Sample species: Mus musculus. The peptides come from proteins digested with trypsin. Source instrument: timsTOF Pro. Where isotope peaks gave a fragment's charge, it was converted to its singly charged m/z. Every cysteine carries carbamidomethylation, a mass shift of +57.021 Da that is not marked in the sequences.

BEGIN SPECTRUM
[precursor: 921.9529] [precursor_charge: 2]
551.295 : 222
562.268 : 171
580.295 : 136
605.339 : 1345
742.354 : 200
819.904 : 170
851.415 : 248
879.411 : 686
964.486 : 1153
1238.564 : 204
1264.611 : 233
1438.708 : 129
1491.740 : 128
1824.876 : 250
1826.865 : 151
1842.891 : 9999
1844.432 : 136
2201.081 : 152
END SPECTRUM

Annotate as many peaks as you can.
mz,ion
605.339,y5
964.486,y8
1264.611,y10
1491.740,y12
819.904,y13++
742.354,b6
879.411,b7
562.268,b9++
1238.564,b10
851.415,a7
1842.891,prec

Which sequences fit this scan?
1. GFFNIYHPFDPVAYR (near certain)